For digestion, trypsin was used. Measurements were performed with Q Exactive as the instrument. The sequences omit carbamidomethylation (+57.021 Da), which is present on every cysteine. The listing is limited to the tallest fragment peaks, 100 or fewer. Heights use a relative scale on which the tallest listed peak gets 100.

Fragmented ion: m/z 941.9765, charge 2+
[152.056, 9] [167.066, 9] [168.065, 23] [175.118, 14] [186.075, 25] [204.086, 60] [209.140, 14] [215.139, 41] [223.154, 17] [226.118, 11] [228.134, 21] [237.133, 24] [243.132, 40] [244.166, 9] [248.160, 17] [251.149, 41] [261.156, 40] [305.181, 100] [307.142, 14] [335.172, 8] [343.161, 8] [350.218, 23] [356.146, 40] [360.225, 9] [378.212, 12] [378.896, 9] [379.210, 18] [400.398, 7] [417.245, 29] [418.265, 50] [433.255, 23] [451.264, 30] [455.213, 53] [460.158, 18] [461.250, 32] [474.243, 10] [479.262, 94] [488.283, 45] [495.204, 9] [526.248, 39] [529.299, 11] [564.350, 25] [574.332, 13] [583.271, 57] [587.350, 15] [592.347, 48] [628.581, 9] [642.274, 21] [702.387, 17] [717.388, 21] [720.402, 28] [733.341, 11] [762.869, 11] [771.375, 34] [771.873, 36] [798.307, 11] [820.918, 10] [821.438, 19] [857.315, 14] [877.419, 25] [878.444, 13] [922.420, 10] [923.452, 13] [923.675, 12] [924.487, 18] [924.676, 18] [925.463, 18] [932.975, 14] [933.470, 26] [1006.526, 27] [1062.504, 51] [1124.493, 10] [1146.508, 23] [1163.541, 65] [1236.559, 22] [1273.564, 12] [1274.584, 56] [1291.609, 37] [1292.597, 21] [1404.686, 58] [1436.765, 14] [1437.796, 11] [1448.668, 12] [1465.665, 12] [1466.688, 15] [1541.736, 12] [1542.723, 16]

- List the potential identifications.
  EIVHLQTGQCGNQIGTK (0.99)

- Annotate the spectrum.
  m/z 248.160: y2
m/z 305.181: y3
m/z 418.265: y4
m/z 717.388: y7
m/z 877.419: y8
m/z 1062.504: y10
m/z 1163.541: y11
m/z 1291.609: y12
m/z 1404.686: y13
m/z 1541.736: y14
m/z 771.375: y14^2+
m/z 820.918: y15^2+
m/z 243.132: b2
m/z 479.262: b4
m/z 592.347: b5
m/z 720.402: b6
m/z 821.438: b7
m/z 1006.526: b9
m/z 1465.665: b13
m/z 733.341: b13^2+
m/z 529.299: y5-17
m/z 1146.508: y11-17
m/z 1274.584: y12-17
m/z 762.869: y14-17^2+
m/z 461.250: b4-18
m/z 574.332: b5-18
m/z 702.387: b6-18
m/z 1448.668: b13-17
m/z 215.139: a2
m/z 451.264: a4
m/z 564.350: a5
m/z 932.975: precursor-18^2+
m/z 933.470: precursor-17^2+
m/z 209.140: VH-28 internal
m/z 223.154: HL-28 internal
m/z 237.133: VH internal
m/z 251.149: HL internal
m/z 350.218: IVH internal
m/z 379.210: HLQ internal
m/z 460.158: QCGN internal
m/z 771.873: y14^2+ 13C

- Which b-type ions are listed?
  b2, b4, b5, b6, b7, b9 and b13.

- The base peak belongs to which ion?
  m/z 305.181, ion y3, the last 3 residues (GTK), charge 1+.

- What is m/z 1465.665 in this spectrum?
  m/z: 1465.665 | Ion: b13 | Description: the first 13 residues (EIVHLQTGQCGNQ), charge 1+

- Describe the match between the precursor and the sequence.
  Computed m/z 941.9756, giving +0.9 ppm error.